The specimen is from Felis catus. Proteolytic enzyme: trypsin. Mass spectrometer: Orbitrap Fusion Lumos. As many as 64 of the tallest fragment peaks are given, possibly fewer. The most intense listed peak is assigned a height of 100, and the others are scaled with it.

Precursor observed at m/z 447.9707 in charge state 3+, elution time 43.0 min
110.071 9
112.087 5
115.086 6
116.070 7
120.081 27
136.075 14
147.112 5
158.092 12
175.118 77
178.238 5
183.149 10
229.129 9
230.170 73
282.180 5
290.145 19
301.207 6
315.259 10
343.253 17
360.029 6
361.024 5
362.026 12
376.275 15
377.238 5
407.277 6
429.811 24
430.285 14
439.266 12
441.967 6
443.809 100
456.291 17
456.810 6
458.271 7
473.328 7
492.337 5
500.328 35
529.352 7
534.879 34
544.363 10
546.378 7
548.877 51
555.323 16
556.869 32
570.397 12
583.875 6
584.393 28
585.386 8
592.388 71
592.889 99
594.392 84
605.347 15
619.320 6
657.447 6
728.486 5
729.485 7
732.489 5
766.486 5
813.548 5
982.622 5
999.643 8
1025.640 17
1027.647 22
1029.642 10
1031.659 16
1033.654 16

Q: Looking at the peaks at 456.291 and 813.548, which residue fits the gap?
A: Gap 357.257: lysine (K) with a TMT 6/10/11-plex tag, residue mass 357.258.

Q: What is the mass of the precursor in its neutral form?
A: (m/z − 1.00728) × 3 = 1340.890 Da.

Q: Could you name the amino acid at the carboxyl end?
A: Arginine, i.e. R.

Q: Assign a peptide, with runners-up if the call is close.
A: (+229.16)-LSVK(+229.16)PLAR, almost certain

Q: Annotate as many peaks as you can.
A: 175.12 = y1, 456.29 = y4, 813.55 = y5, 407.28 = y5^2+, 456.81 = y6^2+, 999.64 = y7, 500.33 = y7^2+, 343.25 = b1, 430.29 = b2, 529.35 = b3, 443.81 = b4^2+, 492.34 = b5^2+, 548.88 = b6^2+, 584.39 = b7^2+, 158.09 = y1-17, 229.13 = y2-17, 439.27 = y4-17, 982.62 = y7-17, 315.26 = a1, 441.97 = precursor-18^3+, 282.18 = internal PLA, 544.36 = internal SVK(+229.16), 112.09 = immonium R-17, 230.17 = whole tag

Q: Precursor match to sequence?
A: theoretical_mz=447.9709; error=-0.5 ppm.

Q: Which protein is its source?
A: Acetyl-CoA acetyltransferase, mitochondrial (ACAT1, A0ABI7XE45), residues 304 to 311.

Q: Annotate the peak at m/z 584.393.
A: mz=584.393; ion=b7^2+; description=the first 7 residues (LSVKPLA), charge 2+

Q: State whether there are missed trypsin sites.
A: Missed cleavages: none.